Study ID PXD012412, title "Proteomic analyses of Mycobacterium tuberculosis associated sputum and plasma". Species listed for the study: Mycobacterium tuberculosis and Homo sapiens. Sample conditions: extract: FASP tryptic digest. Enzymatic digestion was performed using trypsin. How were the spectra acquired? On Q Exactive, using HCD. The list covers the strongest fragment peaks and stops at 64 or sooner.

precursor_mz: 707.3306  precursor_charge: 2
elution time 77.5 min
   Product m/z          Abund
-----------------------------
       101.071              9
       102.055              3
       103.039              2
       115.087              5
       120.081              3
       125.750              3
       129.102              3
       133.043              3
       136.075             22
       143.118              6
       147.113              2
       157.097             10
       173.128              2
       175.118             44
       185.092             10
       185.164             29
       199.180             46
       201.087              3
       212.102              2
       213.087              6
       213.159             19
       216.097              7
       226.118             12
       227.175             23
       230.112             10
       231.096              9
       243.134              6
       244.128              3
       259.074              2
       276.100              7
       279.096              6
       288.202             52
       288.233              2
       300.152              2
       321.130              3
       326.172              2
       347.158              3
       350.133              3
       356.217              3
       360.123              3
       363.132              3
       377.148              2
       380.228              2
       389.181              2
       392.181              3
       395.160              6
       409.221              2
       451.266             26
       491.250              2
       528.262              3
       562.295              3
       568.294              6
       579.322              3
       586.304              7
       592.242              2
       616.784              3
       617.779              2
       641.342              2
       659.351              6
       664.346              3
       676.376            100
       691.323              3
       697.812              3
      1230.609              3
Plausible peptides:
1. VLYDAELSQM[Oxidation]QT [0.80]
Precursor neutral mass: 1412.647 Da
Ions assigned:
y3 +M[Oxidation]QT: 395.16
b2 +VL: 213.16
b4 +YD: 491.25
b5 +A: 562.30
b6 +E: 691.32
y1-H2O: 102.06
y2-H2O: 230.11
y2-NH3: 231.10
y3-H2O: 377.15
y5-H2O: 592.24
b11-CH4SO: 1230.61
a2: 185.16
immonium Q: 101.07
immonium Y: 136.08